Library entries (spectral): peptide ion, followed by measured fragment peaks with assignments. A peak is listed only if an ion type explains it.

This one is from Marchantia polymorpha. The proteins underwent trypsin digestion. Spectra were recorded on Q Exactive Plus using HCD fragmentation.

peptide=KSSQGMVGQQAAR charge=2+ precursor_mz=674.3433
175.118 67 y1
630.333 71 y6
665.834 68 p-NH3²⁺
729.401 61 y7
917.459 100 y9
1132.548 66 y11
1219.567 45 y12
Certainty: secure

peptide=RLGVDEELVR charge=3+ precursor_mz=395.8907
102.055 58 imm(E)
175.119 100 y1
274.187 59 y2
327.213 59 b3
387.270 64 y3
398.287 51 a4
426.282 57 b4
498.299 17 y4-H2O
516.314 46 y4
541.308 67 b5
645.352 17 y5
670.349 27 b6
Certainty: secure

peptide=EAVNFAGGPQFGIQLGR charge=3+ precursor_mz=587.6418
101.071 11 imm(Q)
120.081 76 imm(F)
155.081 9 GP internal
173.092 13 a2
175.119 9 y1
183.076 6 b2-H2O
201.086 23 b2
214.118 12 VN internal
226.118 32 PQ internal
232.140 16 y2
234.123 8 NF-CO internal
262.118 11 NF internal
282.144 8 b3-H2O
283.138 8 GPQ internal
333.155 7 NFA internal
340.159 7 GGPQ internal
345.224 23 y3
396.186 9 b4-H2O
456.256 8 y4-NH3
473.282 41 y4
499.774 13 y9-NH3²⁺
508.287 16 y9²⁺
543.254 18 b5-H2O
561.270 7 b5
643.387 100 y6
729.326 8 b8-NH3
746.344 10 b8
790.455 73 y7
901.490 10 y8-NH3
918.516 11 y8
1129.606 10 y11
Certainty: secure

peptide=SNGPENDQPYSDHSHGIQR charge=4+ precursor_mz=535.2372
101.071 10 imm(Q)
110.071 11 imm(H)
127.087 7 GP-CO internal
136.075 7 imm(Y)
155.081 11 GP internal
175.119 13 y1
185.055 9 b2-NH3
202.082 18 b2
230.076 8 ND internal
233.128 17 y6³⁺
259.102 6 b3
303.176 6 y2
417.719 20 y7²⁺
432.872 26 y11³⁺
473.282 15 y4
475.232 8 y8²⁺
509.744 14 y9-H2O²⁺
518.748 34 y9²⁺
591.274 8 y10-H2O²⁺
600.282 36 y10²⁺
610.343 15 y5
627.280 6 y16³⁺
639.805 14 y11-H2O²⁺
648.806 100 y11²⁺
697.371 18 y6
704.321 16 y12-NH3²⁺
714.262 6 b7
834.435 12 y7
1036.484 9 y9
Certainty: secure

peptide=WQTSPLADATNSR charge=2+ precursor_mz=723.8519
159.092 67 imm(W)
175.118 32 y1
298.118 39 b2-NH3
315.144 51 b2
376.190 11 y3
416.190 14 b3
472.742 17 y9²⁺
485.209 10 b4-H2O
548.278 31 y5
663.305 15 y6
734.337 16 y7
944.473 85 y9
1031.502 38 y10
1132.557 100 y11
Certainty: secure

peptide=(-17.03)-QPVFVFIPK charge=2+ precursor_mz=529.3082
120.081 48 imm(F)
129.102 16 y1-H2O
130.086 4 y1-NH3
147.113 21 y1
181.097 14 a2
209.091 20 b2
219.149 21 VF-CO internal
226.155 10 y2-H2O
244.165 100 y2
247.144 19 VF internal
280.165 15 a3
308.160 8 b3
346.211 8 VFV internal
357.250 9 y3
394.212 11 FVF internal
427.234 23 a4
455.228 22 b4
504.317 26 y4
526.303 5 a5
554.293 15 b5
603.386 24 y5
750.450 16 y6
Certainty: secure